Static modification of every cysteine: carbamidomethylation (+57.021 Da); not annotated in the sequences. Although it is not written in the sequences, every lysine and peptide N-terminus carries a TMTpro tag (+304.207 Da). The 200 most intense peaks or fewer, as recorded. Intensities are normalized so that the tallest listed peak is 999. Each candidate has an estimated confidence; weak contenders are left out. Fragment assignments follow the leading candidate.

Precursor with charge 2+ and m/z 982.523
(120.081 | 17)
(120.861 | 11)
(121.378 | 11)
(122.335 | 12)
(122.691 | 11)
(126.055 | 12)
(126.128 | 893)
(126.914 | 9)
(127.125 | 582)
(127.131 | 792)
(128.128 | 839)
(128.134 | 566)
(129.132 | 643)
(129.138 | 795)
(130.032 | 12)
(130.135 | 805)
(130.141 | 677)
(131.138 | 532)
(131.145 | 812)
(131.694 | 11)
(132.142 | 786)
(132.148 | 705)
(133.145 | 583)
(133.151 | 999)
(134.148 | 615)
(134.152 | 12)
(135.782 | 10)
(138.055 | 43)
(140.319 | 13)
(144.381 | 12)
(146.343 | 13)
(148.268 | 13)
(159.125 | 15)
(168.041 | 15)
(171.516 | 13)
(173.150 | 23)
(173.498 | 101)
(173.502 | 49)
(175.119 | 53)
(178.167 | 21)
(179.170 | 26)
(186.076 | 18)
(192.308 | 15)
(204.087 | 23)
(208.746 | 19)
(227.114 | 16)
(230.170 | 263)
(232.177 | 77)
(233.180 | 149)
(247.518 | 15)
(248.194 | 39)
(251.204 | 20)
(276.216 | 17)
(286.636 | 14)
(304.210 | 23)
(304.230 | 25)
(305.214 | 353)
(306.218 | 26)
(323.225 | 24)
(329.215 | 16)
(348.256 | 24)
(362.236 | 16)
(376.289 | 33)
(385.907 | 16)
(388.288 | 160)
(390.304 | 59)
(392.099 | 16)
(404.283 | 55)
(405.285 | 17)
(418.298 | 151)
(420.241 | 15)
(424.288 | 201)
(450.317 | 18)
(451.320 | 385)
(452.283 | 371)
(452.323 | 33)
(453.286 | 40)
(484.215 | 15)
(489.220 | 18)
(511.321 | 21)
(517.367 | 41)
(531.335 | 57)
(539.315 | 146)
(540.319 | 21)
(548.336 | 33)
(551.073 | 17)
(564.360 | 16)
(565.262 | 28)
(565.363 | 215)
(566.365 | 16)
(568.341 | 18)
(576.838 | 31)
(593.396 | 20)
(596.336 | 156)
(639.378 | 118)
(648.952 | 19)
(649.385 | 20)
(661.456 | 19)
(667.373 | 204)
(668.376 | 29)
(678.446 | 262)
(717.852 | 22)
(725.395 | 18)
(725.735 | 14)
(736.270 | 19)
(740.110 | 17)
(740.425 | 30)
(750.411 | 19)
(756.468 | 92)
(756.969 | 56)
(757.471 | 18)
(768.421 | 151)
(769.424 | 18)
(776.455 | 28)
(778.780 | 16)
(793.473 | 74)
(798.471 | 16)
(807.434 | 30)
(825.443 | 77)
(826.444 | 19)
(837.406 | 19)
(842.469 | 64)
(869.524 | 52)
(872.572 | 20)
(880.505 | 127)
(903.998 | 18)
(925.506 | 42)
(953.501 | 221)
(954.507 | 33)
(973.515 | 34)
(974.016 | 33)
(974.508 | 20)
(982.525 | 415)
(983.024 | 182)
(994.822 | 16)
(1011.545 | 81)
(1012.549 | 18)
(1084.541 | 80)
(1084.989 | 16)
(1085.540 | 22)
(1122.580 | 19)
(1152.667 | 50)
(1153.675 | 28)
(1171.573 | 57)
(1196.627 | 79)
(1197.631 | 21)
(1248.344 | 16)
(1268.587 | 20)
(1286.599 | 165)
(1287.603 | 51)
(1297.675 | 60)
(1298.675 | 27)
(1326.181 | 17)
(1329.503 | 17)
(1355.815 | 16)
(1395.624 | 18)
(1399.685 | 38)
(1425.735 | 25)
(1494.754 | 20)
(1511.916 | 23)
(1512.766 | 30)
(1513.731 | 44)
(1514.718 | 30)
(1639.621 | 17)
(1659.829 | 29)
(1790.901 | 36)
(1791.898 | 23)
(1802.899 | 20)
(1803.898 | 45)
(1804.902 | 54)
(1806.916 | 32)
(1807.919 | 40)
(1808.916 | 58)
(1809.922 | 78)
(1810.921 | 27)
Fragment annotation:
y1 451.320
y2 565.363
y3 678.446
y4 793.473
y5 880.505
y6 1011.545
y8 1196.627
y9 1297.675
y11 1425.735
y12 1512.766
b1 452.283
b2 539.315
b3 596.336
b4 667.373
b5 768.421
b6 825.443
b7 953.501
b8 1084.541
b9 1171.573
b10 1286.599
b11 1399.685
b12 1513.731
y2-17 548.336
y4-17 776.455
y7-17 1122.580
y12-18 1494.754
b5-18 750.411
b6-18 807.434
b10-18 1268.587
a1 424.288
a2 511.321
a3 568.341
a4 639.378
a5 740.425
a7 925.506
precursor-18^2 973.515
precursor^2 982.525
immonium F 120.081
whole tag 305.214
tag reporter 126.128
tag reporter 127.125
tag reporter 127.131
tag reporter 128.128
tag reporter 128.134
tag reporter 129.132
tag reporter 129.138
tag reporter 130.135
tag reporter 130.141
tag reporter 131.138
tag reporter 131.145
tag reporter 132.142
tag reporter 132.148
tag reporter 133.145
tag reporter 133.151
tag reporter 134.148
tag reporter 134.152
whole tag iso1 306.218
y1 iso1 452.323
b1 iso1 453.286
b2 iso1 540.319
y2 iso1 566.365
b4 iso1 668.376
b5 iso1 769.424
b6 iso1 826.444
b7 iso1 954.507
precursor-18^2 iso1 974.016
precursor^2 iso1 983.024
y6 iso1 1012.549
b8 iso1 1085.540
y8 iso1 1197.631
b10 iso1 1287.603
y9 iso1 1298.675
Peptide call: FSGATGQMSDLNK, 0.99
Mods: only the fixed ones | Calculated mass: 1963.0330 Da | Cleavages seen: 12 of 12 | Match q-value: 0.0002 | Observed mass: 1963.031 Da | Order not fixed by the main ion series: none

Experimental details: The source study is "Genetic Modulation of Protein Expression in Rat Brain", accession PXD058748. The sample was sourced from Rattus norvegicus. Experimental condition: material: whole brain. Proteins were cut into peptides with trypsin. The instrument in this experiment was Orbitrap Fusion; ions were fragmented by HCD.